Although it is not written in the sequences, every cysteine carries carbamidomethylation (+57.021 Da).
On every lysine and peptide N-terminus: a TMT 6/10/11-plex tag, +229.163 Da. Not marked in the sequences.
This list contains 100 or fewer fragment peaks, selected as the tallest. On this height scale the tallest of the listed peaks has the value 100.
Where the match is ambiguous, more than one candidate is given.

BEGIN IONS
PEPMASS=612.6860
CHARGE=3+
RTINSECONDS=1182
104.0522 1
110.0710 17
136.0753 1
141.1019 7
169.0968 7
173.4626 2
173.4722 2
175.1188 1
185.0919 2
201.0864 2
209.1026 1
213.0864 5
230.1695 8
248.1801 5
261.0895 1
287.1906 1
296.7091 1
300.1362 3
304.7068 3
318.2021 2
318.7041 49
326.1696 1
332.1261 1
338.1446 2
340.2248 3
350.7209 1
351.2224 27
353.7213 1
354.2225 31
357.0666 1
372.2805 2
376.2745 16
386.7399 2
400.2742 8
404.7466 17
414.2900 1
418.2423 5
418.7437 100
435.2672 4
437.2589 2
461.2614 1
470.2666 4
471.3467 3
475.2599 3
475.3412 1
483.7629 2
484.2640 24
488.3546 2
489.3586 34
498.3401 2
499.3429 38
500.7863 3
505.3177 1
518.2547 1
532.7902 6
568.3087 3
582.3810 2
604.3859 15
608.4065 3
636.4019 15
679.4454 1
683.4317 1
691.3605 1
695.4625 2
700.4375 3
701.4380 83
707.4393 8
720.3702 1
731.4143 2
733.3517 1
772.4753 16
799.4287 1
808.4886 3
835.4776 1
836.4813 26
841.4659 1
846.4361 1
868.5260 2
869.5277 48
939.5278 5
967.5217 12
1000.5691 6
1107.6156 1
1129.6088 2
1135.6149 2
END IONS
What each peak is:
ion	m/z
y1	376.2745
y2	489.3586
y3	604.3859
y4	701.4380
y4^2	351.2224
y5	772.4753
y5^2	386.7399
y6	869.5277
y6^2	435.2672
y7	1000.5691
y7^2	500.7863
y8	1129.6088
b1	287.1906
b2	400.2742
b3	499.3429
b4	636.4019
b4^2	318.7041
b5	707.4393
b5^2	354.2225
b6	836.4813
b6^2	418.7437
b7	967.5217
b7^2	484.2640
b8^2	532.7902
b9	1135.6149
b9^2	568.3087
y4-H2O	683.4317
b7-H2O^2	475.2599
a2	372.2805
a3	471.3467
a4	608.4065
a5	679.4454
a6	808.4886
a7	939.5278
a9	1107.6156
int. PA-CO	141.1019
int. PA	169.0968
int. PD-CO	185.0919
int. AE	201.0864
int. HA	209.1026
int. PD	213.0864
int. EM	261.0895
int. MPA	300.1362
int. PDL	326.1696
int. AEM	332.1261
int. HAE	338.1446
imm. M	104.0522
imm. H	110.0710
tag ion	230.1695
Match: GIVHAEMPAPDLK (prob. 0.99)
Modified residues: only the fixed ones; Elemental formula: C77[13C]8H140N18[15N]2O22S; Mass error: -1.0 ppm; Source protein: Pirin-like protein (CTHT_0004730, G0RXY5); Protein's organism: Chaetomium thermophilum; Residues whose order the peaks leave open: none

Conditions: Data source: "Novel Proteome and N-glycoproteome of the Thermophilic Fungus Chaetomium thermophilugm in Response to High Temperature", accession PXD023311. Biological source: Thermochaetoides thermophila. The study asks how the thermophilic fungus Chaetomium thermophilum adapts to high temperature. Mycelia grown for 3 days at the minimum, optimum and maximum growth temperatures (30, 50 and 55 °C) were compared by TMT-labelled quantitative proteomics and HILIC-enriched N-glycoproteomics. The sample: strain: CGMCC 3.17990; material: mycelium; medium: CCM medium; time: 3 days growth; temperature: 30, 50 and 55 °C mixed in one TMT set; fraction: 2. Digestion: trypsin. Note that the data were acquired on Q Exactive Plus with HCD fragmentation.